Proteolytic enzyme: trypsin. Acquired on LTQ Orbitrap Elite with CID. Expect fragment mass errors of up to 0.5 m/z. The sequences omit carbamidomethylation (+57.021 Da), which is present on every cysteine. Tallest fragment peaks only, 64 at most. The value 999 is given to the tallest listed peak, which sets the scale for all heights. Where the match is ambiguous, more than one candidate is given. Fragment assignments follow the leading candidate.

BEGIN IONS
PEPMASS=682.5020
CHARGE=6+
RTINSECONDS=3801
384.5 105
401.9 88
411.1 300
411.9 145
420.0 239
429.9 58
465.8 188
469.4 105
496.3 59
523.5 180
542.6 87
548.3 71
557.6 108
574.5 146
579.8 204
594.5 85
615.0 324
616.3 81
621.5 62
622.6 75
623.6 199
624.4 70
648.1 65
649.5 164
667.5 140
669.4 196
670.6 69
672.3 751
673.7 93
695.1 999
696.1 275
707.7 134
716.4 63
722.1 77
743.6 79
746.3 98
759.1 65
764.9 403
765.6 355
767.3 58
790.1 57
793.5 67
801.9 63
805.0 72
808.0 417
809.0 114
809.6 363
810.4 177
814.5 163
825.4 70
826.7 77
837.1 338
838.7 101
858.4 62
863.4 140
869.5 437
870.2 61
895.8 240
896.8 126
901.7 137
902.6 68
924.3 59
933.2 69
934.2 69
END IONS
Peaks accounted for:
469.4	y4
838.7	y7 +QKI
420.0	y7++
574.5	y10++ +PPD
707.7	y17+++
764.9	y19+++ +GD
808.0	y20+++ +E
869.5	y22+++ +PS
901.7	y23+++ +P
858.4	b8
615.0	b11++ +IWA
695.1	b12++ +C
837.1	b22+++ or y21+++
ID: KLGYTTGHIWACPPSEGDDYIFHCHPPDQKIPKPK
How sure: 0.85
Chemical formula: C186H273N49O52S2
Calculated monoisotopic mass: 4088.9666 Da
Matched intensity: 36%
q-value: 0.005
From protein: Histone acetyltransferase p300 (EP300, Q09472)
Protein positions: 1427-1461
Order not fixed by the main ion series: K1-H8, I9-A11, P14-S15, G17-D18, D19-H25, P26-D28, Q29-I31, P32-K35